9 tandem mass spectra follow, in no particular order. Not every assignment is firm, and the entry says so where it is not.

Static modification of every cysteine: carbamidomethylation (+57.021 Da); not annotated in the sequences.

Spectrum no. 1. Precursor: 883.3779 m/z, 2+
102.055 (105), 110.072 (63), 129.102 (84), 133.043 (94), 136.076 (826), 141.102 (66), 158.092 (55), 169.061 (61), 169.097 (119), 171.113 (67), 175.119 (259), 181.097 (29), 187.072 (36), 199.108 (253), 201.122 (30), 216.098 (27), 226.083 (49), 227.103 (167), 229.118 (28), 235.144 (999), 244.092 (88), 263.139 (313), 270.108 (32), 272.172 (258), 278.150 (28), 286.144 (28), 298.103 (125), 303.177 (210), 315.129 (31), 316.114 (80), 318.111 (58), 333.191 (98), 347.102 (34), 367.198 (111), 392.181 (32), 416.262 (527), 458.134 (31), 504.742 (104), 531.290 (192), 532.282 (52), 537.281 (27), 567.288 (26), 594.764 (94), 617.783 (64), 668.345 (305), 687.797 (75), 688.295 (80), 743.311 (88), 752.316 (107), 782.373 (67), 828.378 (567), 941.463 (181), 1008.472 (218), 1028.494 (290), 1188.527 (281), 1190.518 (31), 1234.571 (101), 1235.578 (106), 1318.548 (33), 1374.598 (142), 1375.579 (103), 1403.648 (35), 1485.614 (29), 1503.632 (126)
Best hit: YVEGECSICHDLGAR (highly likely, 90%)
Modifications: only the fixed ones
Bonds covered: 11 of 14
Source protein: methionine--tRNA ligase (NCU07451, Q7SF04)
Organism: Neurospora crassa
Interpreted peaks:
102.055 105 immonium E
110.072 63 immonium H
129.102 84 ?
133.043 94 immonium C(cam)
136.076 826 immonium Y
141.102 66 ?
158.092 55 y1-NH3
169.061 61 int(EG-H2O)
169.097 119 ?
171.113 67 int(LG)
175.119 259 y1
181.097 29 ?
187.072 36 int(EG)
199.108 253 ?
201.122 30 int(SI)
216.098 27 ?
226.083 49 ?
227.103 167 ?
229.118 28 int(VE)
235.144 999 a2
244.092 88 ?
263.139 313 b2
270.108 32 ?
272.172 258 ?
278.150 28 ?
286.144 28 ?
298.103 125 int(EGE-H2O)
303.177 210 y3
315.129 31 ?
316.114 80 int(EGE)
318.111 58 ?
333.191 98 ?
347.102 34 int(GEC)
367.198 111 ?
392.181 32 b3
416.262 527 y4
458.134 31 ?
504.742 104 ?
531.290 192 y5
532.282 52 ?
537.281 27 ?
567.288 26 ?
594.764 94 y10^2
617.783 64 ?
668.345 305 y6
687.797 75 y12^2
688.295 80 y12^2+i
743.311 88 y13-H2O^2
752.316 107 y13^2
782.373 67 ?
828.378 567 y7
941.463 181 y8
1008.472 218 ?
1028.494 290 y9
1188.527 281 y10
1190.518 31 ?
1234.571 101 ?
1235.578 106 ?
1318.548 33 ?
1374.598 142 y12
1375.579 103 ?
1403.648 35 ?
1485.614 29 y13-H2O
1503.632 126 y13

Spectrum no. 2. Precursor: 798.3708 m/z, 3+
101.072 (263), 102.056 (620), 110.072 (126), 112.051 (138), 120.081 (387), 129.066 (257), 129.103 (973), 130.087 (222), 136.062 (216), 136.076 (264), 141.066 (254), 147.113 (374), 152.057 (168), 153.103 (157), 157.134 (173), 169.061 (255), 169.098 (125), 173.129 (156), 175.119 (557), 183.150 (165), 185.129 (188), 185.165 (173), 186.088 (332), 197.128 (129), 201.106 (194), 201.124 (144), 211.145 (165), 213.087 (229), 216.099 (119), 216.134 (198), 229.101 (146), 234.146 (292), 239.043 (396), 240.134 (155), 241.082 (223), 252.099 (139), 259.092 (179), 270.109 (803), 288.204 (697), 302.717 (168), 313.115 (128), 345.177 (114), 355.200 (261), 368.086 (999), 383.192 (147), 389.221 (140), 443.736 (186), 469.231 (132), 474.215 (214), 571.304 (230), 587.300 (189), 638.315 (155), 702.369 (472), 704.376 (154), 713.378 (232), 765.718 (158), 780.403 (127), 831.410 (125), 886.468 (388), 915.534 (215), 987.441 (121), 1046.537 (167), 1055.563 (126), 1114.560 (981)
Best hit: GQGNGDRPAT(ph)AELSKEPLEESK (more likely than not, 75%); GQGNGDRPATAELS(ph)KEPLEESK (less likely, 15%)
Too few site-determining ions to place the modification firmly.
Source protein: Serine/threonine-protein kinase nrc-2 (nrc-2, O42626)
Organism: Neurospora crassa
Interpreted peaks for the leading candidate:
101.072 263 immonium Q
102.056 620 immonium E
110.072 126 ?
112.051 138 ?
120.081 387 ?
129.066 257 ?
129.103 973 y1-H2O
130.087 222 y1-NH3
136.062 216 ?
136.076 264 ?
141.066 254 ?
147.113 374 y1
152.057 168 ?
153.103 157 ?
157.134 173 ?
169.061 255 b2-NH3
169.098 125 ?
173.129 156 ?
175.119 557 ?
183.150 165 ?
185.129 188 ?
185.165 173 ?
186.088 332 b2
197.128 129 ?
201.106 194 ?
201.124 144 ?
211.145 165 ?
213.087 229 ?
216.099 119 ?
216.134 198 y2-H2O
229.101 146 ?
234.146 292 y2
239.043 396 ?
240.134 155 ?
241.082 223 ?
252.099 139 ?
259.092 179 ?
270.109 803 ?
288.204 697 ?
302.717 168 ?
313.115 128 ?
345.177 114 y3-H2O
355.200 261 ?
368.086 999 ?
383.192 147 ?
389.221 140 ?
443.736 186 ?
469.231 132 ?
474.215 214 y4-H2O
571.304 230 y10-H2O^2
587.300 189 y5-H2O
638.315 155 ?
702.369 472 y6
704.376 154 ?
713.378 232 ?
765.718 158 precursor-H3PO4^3
780.403 127 ?
831.410 125 y7
886.468 388 ?
915.534 215 ?
987.441 121 ?
1046.537 167 y9
1055.563 126 ?
1114.560 981 ?

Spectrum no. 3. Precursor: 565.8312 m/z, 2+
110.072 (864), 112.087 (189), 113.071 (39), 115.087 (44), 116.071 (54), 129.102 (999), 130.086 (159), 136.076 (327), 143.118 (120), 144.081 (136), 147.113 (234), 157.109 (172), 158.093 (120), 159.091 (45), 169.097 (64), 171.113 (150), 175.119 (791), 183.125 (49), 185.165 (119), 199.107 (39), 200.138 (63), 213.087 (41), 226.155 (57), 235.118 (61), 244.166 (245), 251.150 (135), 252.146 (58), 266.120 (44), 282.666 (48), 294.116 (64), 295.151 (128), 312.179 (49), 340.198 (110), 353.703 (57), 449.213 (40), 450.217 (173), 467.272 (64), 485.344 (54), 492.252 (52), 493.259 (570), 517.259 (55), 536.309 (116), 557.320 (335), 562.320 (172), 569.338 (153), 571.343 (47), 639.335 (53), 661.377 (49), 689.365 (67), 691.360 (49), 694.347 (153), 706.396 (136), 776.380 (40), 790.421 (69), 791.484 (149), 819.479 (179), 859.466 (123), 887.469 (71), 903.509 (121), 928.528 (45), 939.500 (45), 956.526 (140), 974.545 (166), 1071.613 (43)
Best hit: RALVEHIHR (almost certain, 99%)
Modifications: none
Bonds covered: 8 of 8
Source protein: Ribosomal protein L19 (NCU05804, Q7S5N9)
Organism: Neurospora crassa
Interpreted peaks:
110.072 864 immonium H
112.087 189 immonium R-NH3
113.071 39 ?
115.087 44 ?
116.071 54 ?
129.102 999 ?
130.086 159 ?
136.076 327 ?
143.118 120 ?
144.081 136 ?
147.113 234 ?
157.109 172 y1-H2O
158.093 120 y1-NH3
159.091 45 ?
169.097 64 ?
171.113 150 ?
175.119 791 y1
183.125 49 ?
185.165 119 ?
199.107 39 ?
200.138 63 ?
213.087 41 ?
226.155 57 ?
235.118 61 ?
244.166 245 ?
251.150 135 ?
252.146 58 ?
266.120 44 ?
282.666 48 ?
294.116 64 ?
295.151 128 y2-NH3
312.179 49 y2
340.198 110 ?
353.703 57 b6^2
449.213 40 ?
450.217 173 ?
467.272 64 ?
485.344 54 ?
492.252 52 ?
493.259 570 ?
517.259 55 ?
536.309 116 ?
557.320 335 precursor-NH3^2
562.320 172 y4
569.338 153 b5
571.343 47 ?
639.335 53 ?
661.377 49 ?
689.365 67 b6-NH3
691.360 49 y5
694.347 153 ?
706.396 136 b6
776.380 40 ?
790.421 69 y6
791.484 149 a7
819.479 179 b7
859.466 123 ?
887.469 71 ?
903.509 121 y7
928.528 45 ?
939.500 45 b8-NH3
956.526 140 b8
974.545 166 y8
1071.613 43 ?

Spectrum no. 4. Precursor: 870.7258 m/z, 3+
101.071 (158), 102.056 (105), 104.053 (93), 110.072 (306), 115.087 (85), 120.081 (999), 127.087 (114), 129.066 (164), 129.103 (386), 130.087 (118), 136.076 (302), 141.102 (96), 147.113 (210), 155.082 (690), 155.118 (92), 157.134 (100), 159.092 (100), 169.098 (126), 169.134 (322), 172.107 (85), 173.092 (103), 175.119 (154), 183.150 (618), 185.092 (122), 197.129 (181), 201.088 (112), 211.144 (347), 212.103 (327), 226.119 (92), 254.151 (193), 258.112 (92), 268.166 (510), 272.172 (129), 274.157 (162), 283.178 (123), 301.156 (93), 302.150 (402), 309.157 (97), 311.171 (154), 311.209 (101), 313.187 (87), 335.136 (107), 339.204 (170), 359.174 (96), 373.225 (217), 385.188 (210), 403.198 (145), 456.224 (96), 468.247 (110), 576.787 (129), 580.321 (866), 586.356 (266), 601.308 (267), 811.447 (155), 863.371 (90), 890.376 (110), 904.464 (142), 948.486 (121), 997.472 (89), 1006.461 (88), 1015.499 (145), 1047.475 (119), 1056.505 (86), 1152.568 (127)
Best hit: VPGFTATSDGAVAADHPDRTS(ph)GSWK (about even, 40%); VPGFTATSDGAVAADHPDRT(ph)SGSWK (less likely, 30%); VPGFTATSDGAVAADHPDRTSGS(ph)WK (less likely, 15%)
Too few site-determining ions to place the modification firmly.
Source protein: CsbD-like domain-containing protein (NCU04635, Q1K6H8)
Organism: Neurospora crassa
Interpreted peaks for the leading candidate:
101.071 158 ?
102.056 105 ?
104.053 93 ?
110.072 306 immonium H
115.087 85 ?
120.081 999 immonium F
127.087 114 ?
129.066 164 ?
129.103 386 y1-H2O
130.087 118 y1-NH3
136.076 302 ?
141.102 96 ?
147.113 210 y1
155.082 690 ?
155.118 92 ?
157.134 100 ?
159.092 100 immonium W
169.098 126 ?
169.134 322 a2
172.107 85 ?
173.092 103 ?
175.119 154 ?
183.150 618 ?
185.092 122 ?
197.129 181 b2
201.088 112 ?
211.144 347 ?
212.103 327 ?
226.119 92 ?
254.151 193 b3
258.112 92 ?
268.166 510 ?
272.172 129 ?
274.157 162 ?
283.178 123 ?
301.156 93 ?
302.150 402 int(PGF)
309.157 97 ?
311.171 154 ?
311.209 101 ?
313.187 87 int(AVAA)
335.136 107 ?
339.204 170 ?
359.174 96 ?
373.225 217 ?
385.188 210 ?
403.198 145 y3-NH3
456.224 96 ?
468.247 110 ?
576.787 129 y10-H3PO4^2
580.321 866 ?
586.356 266 ?
601.308 267 ?
811.447 155 ?
863.371 90 ?
890.376 110 ?
904.464 142 ?
948.486 121 ?
997.472 89 ?
1006.461 88 ?
1015.499 145 y9-H3PO4
1047.475 119 ?
1056.505 86 y21-H3PO4^2
1152.568 127 y10-H3PO4

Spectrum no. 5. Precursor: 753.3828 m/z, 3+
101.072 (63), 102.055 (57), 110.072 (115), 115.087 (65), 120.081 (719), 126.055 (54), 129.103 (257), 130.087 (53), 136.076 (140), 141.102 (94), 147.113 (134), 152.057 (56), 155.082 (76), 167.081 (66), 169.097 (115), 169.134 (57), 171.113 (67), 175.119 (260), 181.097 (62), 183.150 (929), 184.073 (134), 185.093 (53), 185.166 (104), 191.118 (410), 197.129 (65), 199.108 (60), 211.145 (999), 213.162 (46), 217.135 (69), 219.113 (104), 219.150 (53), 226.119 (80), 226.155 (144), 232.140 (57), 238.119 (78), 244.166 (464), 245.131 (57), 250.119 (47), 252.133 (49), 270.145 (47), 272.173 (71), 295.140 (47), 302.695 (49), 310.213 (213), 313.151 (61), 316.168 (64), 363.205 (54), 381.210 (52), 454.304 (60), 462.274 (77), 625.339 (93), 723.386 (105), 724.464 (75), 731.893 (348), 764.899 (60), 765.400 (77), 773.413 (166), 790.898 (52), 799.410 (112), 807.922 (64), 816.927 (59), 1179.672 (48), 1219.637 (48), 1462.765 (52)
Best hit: AFPLVST(ph)PGENNNLNRPLPK (highly likely, 90%)
Modifications: phosphorylation on T7
Bonds covered: 7 of 19
Source protein: DUF7603 domain-containing protein (NCU02049, Q7SF29)
Organism: Neurospora crassa
Interpreted peaks:
101.072 63 ?
102.055 57 immonium E
110.072 115 ?
115.087 65 ?
120.081 719 immonium F
126.055 54 ?
129.103 257 y1-H2O
130.087 53 y1-NH3
136.076 140 ?
141.102 94 ?
147.113 134 y1
152.057 56 ?
155.082 76 ?
167.081 66 ?
169.097 115 ?
169.134 57 ?
171.113 67 ?
175.119 260 ?
181.097 62 ?
183.150 929 ?
184.073 134 ?
185.093 53 ?
185.166 104 ?
191.118 410 a2
197.129 65 ?
199.108 60 ?
211.145 999 ?
213.162 46 ?
217.135 69 ?
219.113 104 b2
219.150 53 ?
226.119 80 ?
226.155 144 y2-H2O
232.140 57 ?
238.119 78 ?
244.166 464 y2
245.131 57 ?
250.119 47 ?
252.133 49 ?
270.145 47 ?
272.173 71 ?
295.140 47 ?
302.695 49 ?
310.213 213 int(PLV)
313.151 61 ?
316.168 64 b3
363.205 54 ?
381.210 52 ?
454.304 60 y4
462.274 77 ?
625.339 93 ?
723.386 105 y13-NH3^2
724.464 75 ?
731.893 348 y13^2
764.899 60 ?
765.400 77 ?
773.413 166 y14-H3PO4^2
790.898 52 ?
799.410 112 ?
807.922 64 ?
816.927 59 y15-H3PO4^2
1179.672 48 y10
1219.637 48 ?
1462.765 52 ?

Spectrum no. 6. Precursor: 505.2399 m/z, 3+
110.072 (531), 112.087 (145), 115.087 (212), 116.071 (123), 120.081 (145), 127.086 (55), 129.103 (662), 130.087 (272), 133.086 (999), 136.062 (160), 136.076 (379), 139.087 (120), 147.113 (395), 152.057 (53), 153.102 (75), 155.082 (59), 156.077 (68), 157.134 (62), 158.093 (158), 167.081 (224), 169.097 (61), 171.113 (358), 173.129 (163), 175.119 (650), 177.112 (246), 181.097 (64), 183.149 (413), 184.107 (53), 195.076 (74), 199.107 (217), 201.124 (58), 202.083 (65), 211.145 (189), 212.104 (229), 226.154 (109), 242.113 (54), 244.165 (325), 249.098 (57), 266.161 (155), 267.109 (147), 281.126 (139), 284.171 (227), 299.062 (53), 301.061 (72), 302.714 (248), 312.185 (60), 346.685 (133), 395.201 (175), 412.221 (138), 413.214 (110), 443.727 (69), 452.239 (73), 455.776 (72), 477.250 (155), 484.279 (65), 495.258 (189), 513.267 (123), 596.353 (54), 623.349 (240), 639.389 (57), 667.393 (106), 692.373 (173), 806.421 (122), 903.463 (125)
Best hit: TPLSNPNS(ph)PIEHK (almost certain, 99%)
Modifications: phosphorylation on S8
Bonds covered: 6 of 12
Source protein: Universal stress protein family domain-containing protein (NCU04807, V5IKM4)
Organism: Neurospora crassa
Interpreted peaks:
110.072 531 immonium H
112.087 145 ?
115.087 212 ?
116.071 123 ?
120.081 145 ?
127.086 55 ?
129.103 662 y1-H2O
130.087 272 y1-NH3
133.086 999 ?
136.062 160 ?
136.076 379 ?
139.087 120 ?
147.113 395 y1
152.057 53 ?
153.102 75 ?
155.082 59 ?
156.077 68 ?
157.134 62 ?
158.093 158 ?
167.081 224 ?
169.097 61 ?
171.113 358 a2
173.129 163 ?
175.119 650 ?
177.112 246 ?
181.097 64 b2-H2O
183.149 413 ?
184.107 53 ?
195.076 74 ?
199.107 217 b2
201.124 58 ?
202.083 65 ?
211.145 189 ?
212.104 229 ?
226.154 109 ?
242.113 54 ?
244.165 325 ?
249.098 57 ?
266.161 155 y2-H2O
267.109 147 ?
281.126 139 ?
284.171 227 y2
299.062 53 ?
301.061 72 ?
302.714 248 ?
312.185 60 ?
346.685 133 y6-H3PO4^2
395.201 175 y3-H2O
412.221 138 int(PLSN)
413.214 110 y3
443.727 69 ?
452.239 73 y8-H3PO4^2
455.776 72 ?
477.250 155 ?
484.279 65 ?
495.258 189 b5-H2O
513.267 123 b5
596.353 54 ?
623.349 240 y5
639.389 57 ?
667.393 106 ?
692.373 173 y6-H3PO4
806.421 122 y7-H3PO4
903.463 125 y8-H3PO4

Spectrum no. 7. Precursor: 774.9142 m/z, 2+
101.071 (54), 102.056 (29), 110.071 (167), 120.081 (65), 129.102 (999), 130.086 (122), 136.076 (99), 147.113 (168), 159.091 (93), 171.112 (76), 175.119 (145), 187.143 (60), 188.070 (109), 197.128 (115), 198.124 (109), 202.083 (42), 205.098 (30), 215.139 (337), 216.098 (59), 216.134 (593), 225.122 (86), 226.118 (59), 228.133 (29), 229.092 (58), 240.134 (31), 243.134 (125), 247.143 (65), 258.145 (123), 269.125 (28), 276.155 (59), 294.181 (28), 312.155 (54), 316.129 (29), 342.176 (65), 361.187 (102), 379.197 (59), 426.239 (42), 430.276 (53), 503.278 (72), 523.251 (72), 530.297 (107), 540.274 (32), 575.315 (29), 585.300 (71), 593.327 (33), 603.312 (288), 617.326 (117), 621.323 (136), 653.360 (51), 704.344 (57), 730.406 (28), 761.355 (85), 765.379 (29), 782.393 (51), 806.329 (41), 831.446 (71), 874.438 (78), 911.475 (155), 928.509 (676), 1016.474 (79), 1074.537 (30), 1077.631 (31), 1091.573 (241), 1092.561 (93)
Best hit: ELSKYPTLNNLEK (almost certain, 99%)
Modifications: none
Bonds covered: 9 of 12
Source protein: Protein yop-1 (yop-1, Q871R7)
Organism: Neurospora crassa
Interpreted peaks:
101.071 54 ?
102.056 29 a1
110.071 167 ?
120.081 65 ?
129.102 999 y1-H2O
130.086 122 y1-NH3
136.076 99 immonium Y
147.113 168 y1
159.091 93 ?
171.112 76 ?
175.119 145 ?
187.143 60 ?
188.070 109 ?
197.128 115 ?
198.124 109 int(SK-H2O)
202.083 42 ?
205.098 30 ?
215.139 337 a2
216.098 59 ?
216.134 593 int(SK)
225.122 86 b2-H2O
226.118 59 ?
228.133 29 int(LN)
229.092 58 int(NN)
240.134 31 ?
243.134 125 b2
247.143 65 ?
258.145 123 y2-H2O
269.125 28 ?
276.155 59 y2
294.181 28 ?
312.155 54 b3-H2O
316.129 29 ?
342.176 65 int(LNN)
361.187 102 int(SKY-H2O)
379.197 59 int(SKY)
426.239 42 ?
430.276 53 ?
503.278 72 y4
523.251 72 ?
530.297 107 ?
540.274 32 int(PTLNN)
575.315 29 ?
585.300 71 ?
593.327 33 a5
603.312 288 b5-H2O
617.326 117 y5
621.323 136 b5
653.360 51 int(PTLNNL)
704.344 57 ?
730.406 28 y6
761.355 85 ?
765.379 29 ?
782.393 51 ?
806.329 41 ?
831.446 71 y7
874.438 78 ?
911.475 155 y8-NH3
928.509 676 y8
1016.474 79 ?
1074.537 30 y9-NH3
1077.631 31 ?
1091.573 241 y9
1092.561 93 ?

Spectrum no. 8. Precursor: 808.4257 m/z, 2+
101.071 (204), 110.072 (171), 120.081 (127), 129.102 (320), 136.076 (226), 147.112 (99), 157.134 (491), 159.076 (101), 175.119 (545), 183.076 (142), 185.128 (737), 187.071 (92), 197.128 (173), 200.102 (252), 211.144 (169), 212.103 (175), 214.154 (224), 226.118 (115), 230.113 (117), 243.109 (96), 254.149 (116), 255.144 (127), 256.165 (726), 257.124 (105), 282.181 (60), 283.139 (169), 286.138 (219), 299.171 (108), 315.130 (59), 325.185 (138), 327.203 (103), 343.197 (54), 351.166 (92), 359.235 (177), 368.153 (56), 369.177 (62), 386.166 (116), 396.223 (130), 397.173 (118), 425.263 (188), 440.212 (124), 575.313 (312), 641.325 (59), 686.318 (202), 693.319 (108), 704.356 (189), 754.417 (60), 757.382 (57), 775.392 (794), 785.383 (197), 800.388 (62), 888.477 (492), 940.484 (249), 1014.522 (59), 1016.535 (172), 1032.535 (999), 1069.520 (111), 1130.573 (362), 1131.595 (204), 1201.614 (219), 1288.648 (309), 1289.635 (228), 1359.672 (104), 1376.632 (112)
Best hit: ALAASANQIAESEAIR picked at isotope +1 (highly likely, 90%)
Modifications: none
Bonds covered: 12 of 15
Interpreted peaks:
101.071 204 immonium Q
110.072 171 ?
120.081 127 ?
129.102 320 ?
136.076 226 ?
147.112 99 ?
157.134 491 a2
159.076 101 int(AS)
175.119 545 y1
183.076 142 ?
185.128 737 b2
187.071 92 ?
197.128 173 ?
200.102 252 ?
211.144 169 ?
212.103 175 int(AAS-H2O)
214.154 224 ?
226.118 115 ?
230.113 117 int(AAS)
243.109 96 int(NQ)
254.149 116 ?
255.144 127 ?
256.165 726 b3
257.124 105 ?
282.181 60 ?
283.139 169 ?
286.138 219 ?
299.171 108 ?
315.130 59 ?
325.185 138 ?
327.203 103 b4
343.197 54 int(LAAS)
351.166 92 ?
359.235 177 y3
368.153 56 ?
369.177 62 ?
386.166 116 ?
396.223 130 b5-H2O
397.173 118 ?
425.263 188 ?
440.212 124 ?
575.313 312 y5
641.325 59 ?
686.318 202 ?
693.319 108 ?
704.356 189 y6
754.417 60 ?
757.382 57 y7-H2O
775.392 794 y7
785.383 197 ?
800.388 62 ?
888.477 492 y8
940.484 249 ?
1014.522 59 ?
1016.535 172 y9
1032.535 999 ?
1069.520 111 ?
1130.573 362 y10
1131.595 204 ?
1201.614 219 y11
1288.648 309 y12
1289.635 228 ?
1359.672 104 y13
1376.632 112 ?

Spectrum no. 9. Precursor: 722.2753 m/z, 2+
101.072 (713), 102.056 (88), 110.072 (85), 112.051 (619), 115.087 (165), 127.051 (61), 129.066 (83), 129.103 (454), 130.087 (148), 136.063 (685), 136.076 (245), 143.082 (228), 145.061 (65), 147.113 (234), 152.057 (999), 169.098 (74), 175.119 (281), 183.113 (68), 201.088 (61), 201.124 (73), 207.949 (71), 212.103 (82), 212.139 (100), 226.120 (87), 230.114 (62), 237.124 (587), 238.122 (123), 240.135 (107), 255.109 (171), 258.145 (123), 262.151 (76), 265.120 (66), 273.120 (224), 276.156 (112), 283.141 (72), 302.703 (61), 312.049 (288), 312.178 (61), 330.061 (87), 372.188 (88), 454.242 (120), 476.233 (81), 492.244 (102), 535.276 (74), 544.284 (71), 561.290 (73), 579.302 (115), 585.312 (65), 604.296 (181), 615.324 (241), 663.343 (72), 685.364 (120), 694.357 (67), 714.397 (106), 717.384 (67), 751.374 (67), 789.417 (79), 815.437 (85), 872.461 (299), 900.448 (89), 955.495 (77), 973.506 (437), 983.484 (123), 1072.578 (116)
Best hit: TYT(ph)GGS(ph)IGAAEEK (highly likely, 90%); T(ph)YTGGS(ph)IGAAEEK (less likely, 5%)
Too few site-determining ions to place the modification firmly.
Modifications: phosphorylation on T3 and phosphorylation on S6
Bonds covered: 6 of 12
Source protein: PAP2 domain-containing protein (NCU02755, Q7SCX9)
Organism: Neurospora crassa
Interpreted peaks for the leading candidate:
101.072 713 ?
102.056 88 immonium E
110.072 85 ?
112.051 619 ?
115.087 165 ?
127.051 61 ?
129.066 83 ?
129.103 454 y1-H2O
130.087 148 y1-NH3
136.063 685 ?
136.076 245 immonium Y
143.082 228 ?
145.061 65 ?
147.113 234 y1
152.057 999 ?
169.098 74 ?
175.119 281 ?
183.113 68 ?
201.088 61 ?
201.124 73 ?
207.949 71 ?
212.103 82 ?
212.139 100 ?
226.120 87 ?
230.114 62 ?
237.124 587 a2
238.122 123 ?
240.135 107 ?
255.109 171 ?
258.145 123 y2-H2O
262.151 76 ?
265.120 66 b2
273.120 224 ?
276.156 112 y2
283.141 72 ?
302.703 61 ?
312.049 288 ?
312.178 61 ?
330.061 87 ?
372.188 88 ?
454.242 120 ?
476.233 81 y4
492.244 102 ?
535.276 74 ?
544.284 71 ?
561.290 73 ?
579.302 115 ?
585.312 65 ?
604.296 181 y6
615.324 241 ?
663.343 72 ?
685.364 120 ?
694.357 67 ?
714.397 106 ?
717.384 67 y7
751.374 67 ?
789.417 79 ?
815.437 85 ?
872.461 299 ?
900.448 89 y10-H3PO4
955.495 77 ?
973.506 437 ?
983.484 123 ?
1072.578 116 ?

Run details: Sample origin: Neurospora crassa. The proteins were cleaved with trypsin. Instrument used: Q Exactive.